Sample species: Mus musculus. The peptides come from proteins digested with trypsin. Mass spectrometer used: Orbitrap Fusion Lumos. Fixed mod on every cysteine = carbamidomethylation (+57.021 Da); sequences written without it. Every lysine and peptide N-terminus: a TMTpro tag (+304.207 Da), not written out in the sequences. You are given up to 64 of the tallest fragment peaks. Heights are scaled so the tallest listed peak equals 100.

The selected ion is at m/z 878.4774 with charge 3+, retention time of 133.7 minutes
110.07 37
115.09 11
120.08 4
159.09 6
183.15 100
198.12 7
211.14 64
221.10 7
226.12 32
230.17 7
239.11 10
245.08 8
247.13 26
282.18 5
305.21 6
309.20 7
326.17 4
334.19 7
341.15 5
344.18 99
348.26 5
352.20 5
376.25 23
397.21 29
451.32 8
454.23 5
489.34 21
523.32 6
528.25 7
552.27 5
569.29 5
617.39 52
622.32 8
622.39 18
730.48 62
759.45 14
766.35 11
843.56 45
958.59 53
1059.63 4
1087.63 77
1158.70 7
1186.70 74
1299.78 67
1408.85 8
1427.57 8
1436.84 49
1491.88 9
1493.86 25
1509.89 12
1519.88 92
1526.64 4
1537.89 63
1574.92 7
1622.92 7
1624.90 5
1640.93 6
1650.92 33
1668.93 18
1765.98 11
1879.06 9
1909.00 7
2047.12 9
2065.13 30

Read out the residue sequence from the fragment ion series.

Since the precursor at m/z 878.4774 has charge 3+, its neutral mass is 2632.410 Da.

For the y series, read from the C-terminus and start from water plus a proton (19.018):
y2 247.13: +228.11 = possibly D + L/I, or E + V, or M + P (order not shown)
y3 344.18: +97.05 = P
y5 569.29: +225.11 = possibly P + Q (order not shown)
Delta mass, final y ion to intact peptide (MH+): 2064.13 = a gap that this step does not resolve

b series, read from the N-terminus, starting from a proton (1.007):
b1 376.25: +375.24 = A with the terminal +304.21
b2 489.34: +113.09 = L/I
b3 617.39: +128.05 = Q
b4 730.48: +113.09 = L/I
b5 843.56: +113.08 = L/I
b6 958.59: +115.03 = D
b7 1087.63: +129.04 = E
b8 1186.70: +99.07 = V
b9 1299.78: +113.08 = L/I
b10 1436.84: +137.06 = H
b11 1537.89: +101.05 = T
b12 1668.93: +131.04 = M
b13 1765.98: +97.05 = P
b14 1879.06: +113.08 = L/I
b? 2065.13: +186.07 = possibly W, or A + D, or E + G (order not shown)

Putting the steps together: ALQLLDEVLHTMPL{186.07}{225.11}P{228.11}. This is not a full sequence. Any L could be I.

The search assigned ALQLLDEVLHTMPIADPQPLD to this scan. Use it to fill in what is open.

186.07 Da is AD, whose residues add up to 186.064.
225.11 Da is PQ, whose residues add up to 225.111.
228.11 Da is LD, whose residues add up to 228.111.
Peptide mass: 2632.411 Da (calculated).

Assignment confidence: very strong
Annotation: 183.15 PI-CO internal, 344.18 y3, 1519.88 b11-H2O, 1087.63 b7, 1186.70 b8, 1299.78 b9, 211.14 PI internal, 1537.89 b11, 730.48 b4, 958.59 b6, 617.39 b3, 1436.84 b10, 843.56 b5, 110.07 imm. H, 1650.92 b12-H2O, 226.12 PQ internal, 2065.13 b16, 397.21 PIAD internal, 247.13 y2, 376.25 b1, 489.34 b2, 1668.93 b12, 1509.89 a11, 1765.98 b13, 239.11 HT internal, 1879.06 b14, 2047.12 b16-H2O, 622.32 PIADPQ internal, 1408.85 a10, 245.08 DE internal, 334.19 LHT-H2O internal, 1158.70 a8, 221.10 HT-H2O internal, 198.12 PQ-CO internal, 305.21 whole tag, 1640.93 a12, 348.26 a1, 352.20 LHT internal, 552.27 y5-NH3, 341.15 DPQ internal, 454.23 y4-H2O, 569.29 y5, 282.18 PIA internal, 1059.63 a7, 326.17 y3-H2O